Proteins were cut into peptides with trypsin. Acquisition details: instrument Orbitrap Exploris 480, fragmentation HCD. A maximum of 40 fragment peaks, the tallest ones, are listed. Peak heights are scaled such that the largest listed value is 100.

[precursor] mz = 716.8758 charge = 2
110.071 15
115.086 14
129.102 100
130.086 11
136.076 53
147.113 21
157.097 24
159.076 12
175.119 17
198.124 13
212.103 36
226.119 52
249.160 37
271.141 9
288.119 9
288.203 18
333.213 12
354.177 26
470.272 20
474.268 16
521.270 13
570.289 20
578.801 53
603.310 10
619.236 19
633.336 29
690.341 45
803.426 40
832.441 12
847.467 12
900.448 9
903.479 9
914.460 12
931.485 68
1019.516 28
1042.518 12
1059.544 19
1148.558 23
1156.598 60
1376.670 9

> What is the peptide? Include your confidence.
YLPQQLSEGEIR
Match probability: 99%

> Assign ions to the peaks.
931.485 → y8
1156.598 → y10
578.801 → y10^2
136.076 → Y immonium
226.119 → internal PQ
690.341 → y6
803.426 → y7
249.160 → a2
354.177 → internal PQQ
570.289 → y10-17^2
1059.544 → y9
288.203 → y2
175.119 → y1
474.268 → y4
521.270 → y9-18^2
198.124 → internal PQ-28
914.460 → y8-17
1042.518 → y9-17
603.310 → y5

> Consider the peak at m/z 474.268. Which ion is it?
The signal at m/z 474.268 corresponds to y4, namely the last 4 residues (GEIR), charge 1+.

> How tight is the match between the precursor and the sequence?
Against the calculated m/z of 716.8752, the error is +0.9 ppm.